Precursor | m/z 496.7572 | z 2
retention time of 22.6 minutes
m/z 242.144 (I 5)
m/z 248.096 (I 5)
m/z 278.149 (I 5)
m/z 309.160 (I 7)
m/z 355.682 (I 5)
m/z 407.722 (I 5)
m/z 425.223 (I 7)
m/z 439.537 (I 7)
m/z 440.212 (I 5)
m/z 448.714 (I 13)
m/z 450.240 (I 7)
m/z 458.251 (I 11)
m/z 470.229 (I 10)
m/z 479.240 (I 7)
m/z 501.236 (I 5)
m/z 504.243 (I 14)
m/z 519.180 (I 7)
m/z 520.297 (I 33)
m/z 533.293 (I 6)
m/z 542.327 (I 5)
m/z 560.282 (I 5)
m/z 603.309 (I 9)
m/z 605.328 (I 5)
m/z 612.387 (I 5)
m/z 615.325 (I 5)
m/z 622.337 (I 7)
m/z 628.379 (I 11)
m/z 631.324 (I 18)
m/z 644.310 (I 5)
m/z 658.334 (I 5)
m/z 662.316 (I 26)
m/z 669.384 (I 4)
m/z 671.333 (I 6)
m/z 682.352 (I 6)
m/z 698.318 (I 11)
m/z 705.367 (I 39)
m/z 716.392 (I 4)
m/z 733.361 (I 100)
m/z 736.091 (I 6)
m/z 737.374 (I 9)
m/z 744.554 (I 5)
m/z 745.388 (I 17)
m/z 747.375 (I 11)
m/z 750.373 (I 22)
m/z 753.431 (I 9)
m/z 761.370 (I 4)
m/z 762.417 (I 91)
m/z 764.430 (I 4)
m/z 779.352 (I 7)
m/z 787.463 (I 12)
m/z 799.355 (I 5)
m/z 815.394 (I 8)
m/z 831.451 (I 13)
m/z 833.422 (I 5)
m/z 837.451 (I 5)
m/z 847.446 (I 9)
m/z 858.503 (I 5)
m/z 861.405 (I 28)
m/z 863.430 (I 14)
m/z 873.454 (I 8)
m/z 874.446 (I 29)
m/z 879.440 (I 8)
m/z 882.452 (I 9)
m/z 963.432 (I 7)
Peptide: TEARFGAQL [confident, 99%]
PTMs: none | Bonds covered: 6 of 8 | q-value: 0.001 | Observed mass: 991.500 Da
Fragment assignments:
m/z 242.144 (I 5) y2-H2O
m/z 248.096 (I 5) ?
m/z 278.149 (I 5) ?
m/z 309.160 (I 7) ?
m/z 355.682 (I 5) ?
m/z 407.722 (I 5) ?
m/z 425.223 (I 7) ?
m/z 439.537 (I 7) ?
m/z 440.212 (I 5) b4-H2O
m/z 448.714 (I 13) ?
m/z 450.240 (I 7) ?
m/z 458.251 (I 11) b4
m/z 470.229 (I 10) ?
m/z 479.240 (I 7) ?
m/z 501.236 (I 5) ?
m/z 504.243 (I 14) ?
m/z 519.180 (I 7) ?
m/z 520.297 (I 33) ?
m/z 533.293 (I 6) ?
m/z 542.327 (I 5) ?
m/z 560.282 (I 5) ?
m/z 603.309 (I 9) ?
m/z 605.328 (I 5) b5
m/z 612.387 (I 5) ?
m/z 615.325 (I 5) ?
m/z 622.337 (I 7) ?
m/z 628.379 (I 11) ?
m/z 631.324 (I 18) ?
m/z 644.310 (I 5) b6-H2O
m/z 658.334 (I 5) ?
m/z 662.316 (I 26) b6
m/z 669.384 (I 4) ?
m/z 671.333 (I 6) ?
m/z 682.352 (I 6) ?
m/z 698.318 (I 11) ?
m/z 705.367 (I 39) a7
m/z 716.392 (I 4) ?
m/z 733.361 (I 100) b7
m/z 736.091 (I 6) ?
m/z 737.374 (I 9) ?
m/z 744.554 (I 5) ?
m/z 745.388 (I 17) y7-NH3
m/z 747.375 (I 11) ?
m/z 750.373 (I 22) ?
m/z 753.431 (I 9) ?
m/z 761.370 (I 4) ?
m/z 762.417 (I 91) y7
m/z 764.430 (I 4) ?
m/z 779.352 (I 7) ?
m/z 787.463 (I 12) ?
m/z 799.355 (I 5) ?
m/z 815.394 (I 8) ?
m/z 831.451 (I 13) ?
m/z 833.422 (I 5) a8
m/z 837.451 (I 5) ?
m/z 847.446 (I 9) ?
m/z 858.503 (I 5) ?
m/z 861.405 (I 28) b8
m/z 863.430 (I 14) ?
m/z 873.454 (I 8) y8-H2O
m/z 874.446 (I 29) y8-NH3
m/z 879.440 (I 8) ?
m/z 882.452 (I 9) ?
m/z 963.432 (I 7) ?

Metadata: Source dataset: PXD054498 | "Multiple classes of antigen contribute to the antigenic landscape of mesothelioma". Species sampled: Homo sapiens. Pleural effusion cells lysed; HLA class I complexes immunoprecipitated with W6/32 on Protein A resin, eluted with 10% acetic acid, filtered through a 5 kDa cutoff; Evosep One Whisper 20 SPD, timsTOF Pro 2 DDA with iRT peptides. Recorded for this sample: material: pleural effusion cells; clinical group: epithelioid malignant pleural mesothelioma; extract: HLA class I peptides (W6/32 immunoprecipitation). The peptides under study were measured in the absence of a protease digestion step. Spectrometer: Bruker Daltonics timsTOF series.